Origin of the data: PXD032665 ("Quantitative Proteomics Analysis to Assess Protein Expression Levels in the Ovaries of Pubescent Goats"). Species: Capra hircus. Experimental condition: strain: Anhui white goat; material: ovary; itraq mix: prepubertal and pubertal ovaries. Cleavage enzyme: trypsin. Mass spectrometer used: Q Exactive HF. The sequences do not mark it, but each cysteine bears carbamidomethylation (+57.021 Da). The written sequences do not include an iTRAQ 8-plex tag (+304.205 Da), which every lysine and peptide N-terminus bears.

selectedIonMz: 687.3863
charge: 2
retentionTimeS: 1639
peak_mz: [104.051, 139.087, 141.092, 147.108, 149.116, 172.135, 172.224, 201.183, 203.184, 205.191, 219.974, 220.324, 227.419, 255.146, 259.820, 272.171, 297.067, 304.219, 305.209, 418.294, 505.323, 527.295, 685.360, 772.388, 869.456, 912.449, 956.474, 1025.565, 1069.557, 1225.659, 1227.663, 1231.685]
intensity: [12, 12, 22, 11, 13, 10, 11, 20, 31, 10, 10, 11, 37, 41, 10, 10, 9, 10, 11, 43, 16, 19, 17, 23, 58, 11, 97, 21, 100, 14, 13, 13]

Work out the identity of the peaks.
[(272.171, "y2 +PR"), (527.295, "y5 +GPT"), (685.360, "y7 +GT"), (772.388, "y8 +S"), (869.456, "y9 +P"), (956.474, "y10 +S"), (418.294, "b1 +L"), (505.323, "b2 +S"), (255.146, "y2-NH3"), (305.209, "intact tag")]

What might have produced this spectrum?
LSPSGTGPTPR - firm